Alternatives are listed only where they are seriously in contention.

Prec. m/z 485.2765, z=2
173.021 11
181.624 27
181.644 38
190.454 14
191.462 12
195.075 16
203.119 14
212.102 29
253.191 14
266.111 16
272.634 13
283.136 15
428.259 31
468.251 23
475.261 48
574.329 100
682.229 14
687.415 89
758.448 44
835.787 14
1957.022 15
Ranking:
* NPAIVQTAR [99%]
PTMs: none
Formula: C41H72N14O13
Intensity explained: 65%
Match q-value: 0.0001
Observed mass: 968.538 Da
Residues the ladder does not order: Q6-R9
Fragment matches: y4 475.261, y5 574.329, y6 687.415, y7 758.448, y8++ 428.259, b2 212.102, b3 283.136, b2-NH3 195.075, b3-NH3 266.111

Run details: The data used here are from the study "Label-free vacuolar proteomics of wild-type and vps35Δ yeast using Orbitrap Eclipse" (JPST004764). The sample is from Saccharomyces cerevisiae. The study asks which proteins, especially retromer cargoes, accumulate in the vacuole when the retromer subunit Vps35 is missing. Vacuoles were isolated from wild-type and vps35 deletion budding yeast grown to stationary phase and compared by label-free proteomics. The sample was digested using trypsin. The measurements used Orbitrap Eclipse as the mass spectrometer and HCD for fragmentation.